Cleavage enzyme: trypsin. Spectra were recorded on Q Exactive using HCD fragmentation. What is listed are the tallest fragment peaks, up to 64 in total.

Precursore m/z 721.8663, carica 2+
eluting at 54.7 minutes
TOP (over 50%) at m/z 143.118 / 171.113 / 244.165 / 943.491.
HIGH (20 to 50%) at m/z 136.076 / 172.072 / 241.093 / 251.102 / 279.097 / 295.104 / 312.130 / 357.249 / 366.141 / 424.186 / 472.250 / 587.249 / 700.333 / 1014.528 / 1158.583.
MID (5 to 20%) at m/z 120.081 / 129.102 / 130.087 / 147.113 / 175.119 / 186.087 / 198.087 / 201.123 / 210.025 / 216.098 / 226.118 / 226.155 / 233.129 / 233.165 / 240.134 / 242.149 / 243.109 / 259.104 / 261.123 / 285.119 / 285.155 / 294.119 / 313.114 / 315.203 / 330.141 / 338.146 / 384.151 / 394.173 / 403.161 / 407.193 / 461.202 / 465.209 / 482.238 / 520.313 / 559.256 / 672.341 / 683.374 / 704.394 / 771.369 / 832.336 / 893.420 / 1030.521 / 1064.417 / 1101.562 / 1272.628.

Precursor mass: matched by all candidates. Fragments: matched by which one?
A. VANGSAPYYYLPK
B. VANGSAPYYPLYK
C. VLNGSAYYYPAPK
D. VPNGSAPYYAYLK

Candidate A: VANGSAPYYYLPK. A count of matched b and y ions gives 14 for A, 12 for B, 4 for C and 2 for D.

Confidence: highly likely, 90%
What each peak is: y1-H2O 129.102; y1-NH3 130.087; Imm-Y 136.076; a2 143.118; y1 147.113; b2 171.113; NG internal 172.072; AN internal 186.087; GSA-H2O internal 198.087; GSA internal 216.098; y2-H2O 226.155; PY-CO internal 233.129; NGS-H2O internal 241.093; ANG internal 243.109; y2 244.165; NGS internal 259.104; PY internal 261.123; b3 285.155; ANGS internal 330.141; y3 357.249; PYY internal 424.186; y7^2+ 472.250; b6-H2O 482.238; y4 520.313; PYYY internal 587.249; y12^2+ 672.341; y5 683.374; PYYYL internal 700.333; y7 943.491; y8 1014.528; y9 1101.562; y10 1158.583; y11 1272.628